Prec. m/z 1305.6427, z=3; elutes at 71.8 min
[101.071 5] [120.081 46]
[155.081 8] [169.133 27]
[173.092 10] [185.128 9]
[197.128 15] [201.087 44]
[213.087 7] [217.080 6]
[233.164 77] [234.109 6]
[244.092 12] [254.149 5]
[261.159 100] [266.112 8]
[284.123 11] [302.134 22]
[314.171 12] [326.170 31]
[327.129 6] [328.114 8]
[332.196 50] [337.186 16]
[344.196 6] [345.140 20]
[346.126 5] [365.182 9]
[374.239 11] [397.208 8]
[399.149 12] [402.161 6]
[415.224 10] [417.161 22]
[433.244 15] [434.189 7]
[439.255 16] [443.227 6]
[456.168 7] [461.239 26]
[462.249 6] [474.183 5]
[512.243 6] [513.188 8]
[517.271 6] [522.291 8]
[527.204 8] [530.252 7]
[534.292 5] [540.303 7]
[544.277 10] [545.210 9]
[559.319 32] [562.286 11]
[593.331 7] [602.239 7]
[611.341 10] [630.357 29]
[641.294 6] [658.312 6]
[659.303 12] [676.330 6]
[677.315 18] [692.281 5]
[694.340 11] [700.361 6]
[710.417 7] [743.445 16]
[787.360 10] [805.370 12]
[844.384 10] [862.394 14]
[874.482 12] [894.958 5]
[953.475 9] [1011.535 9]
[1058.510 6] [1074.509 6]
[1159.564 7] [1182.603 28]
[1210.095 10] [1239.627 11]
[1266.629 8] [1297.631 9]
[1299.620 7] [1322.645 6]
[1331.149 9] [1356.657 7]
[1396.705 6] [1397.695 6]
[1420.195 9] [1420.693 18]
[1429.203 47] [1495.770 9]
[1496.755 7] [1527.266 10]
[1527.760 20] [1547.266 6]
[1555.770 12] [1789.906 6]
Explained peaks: 101.07: immonium Q, 120.08: immonium F, 155.08: int(GP), 169.13: int(PV-CO), 173.09: int(TA), 185.13: int(LA), 197.13: int(PV), 201.09: int(AE), 217.08: int(TD), 233.16: a2, 244.09: int(DQ), 254.15: int(GPV), 261.16: b2, 284.12: int(AET-H2O), 302.13: int(AET), 314.17: int(LAE), 326.17: int(PVE), 327.13: int(TDQ-H2O), 328.11: int(ETD-H2O), 332.20: b3, 345.14: int(TDQ), 346.13: int(ETD), 374.24: y3, 402.16: int(TDQG), 417.16: int(AETD), 433.24: a4, 439.26: int(PVEI), 443.23: b4-H2O, 461.24: b4, 474.18: int(ETDQ), 522.29: int(PVPVE), 534.29: a5, 540.30: int(PVEIT), 544.28: b5-H2O, 559.32: y5, 562.29: b5, 611.34: int(PVEITA), 630.36: y6, 659.30: b6-H2O, 677.32: b6, 743.45: y7, 787.36: b7-H2O, 805.37: b7, 844.38: b8-H2O, 862.39: b8, 874.48: y8, 894.96: y16^2+, 1011.54: y9, 1058.51: b10, 1074.51: y19^2+, 1159.56: y21^2+, 1182.60: y11, 1210.10: y22^2+, 1266.63: y23^2+, 1297.63: y12, 1322.65: y24-NH3^2+, 1331.15: y24^2+, 1396.71: y13, 1420.20: y26-H2O^2+, 1420.69: y26-NH3^2+, 1429.20: y26^2+, 1495.77: y14, 1496.76: b14, 1527.27: y28^2+, 1527.76: y28^2+ isotope, 1547.27: y29-NH3^2+, 1555.77: y29^2+
Ranking: {"FLAETDQGPVPVEITAVEDDH[Carbamidomethyl]VVVDGNHMLAGQNLK": "70%"}

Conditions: The peptides come from proteins digested with trypsin. The measurements used Q Exactive HF as the mass spectrometer and HCD for fragmentation.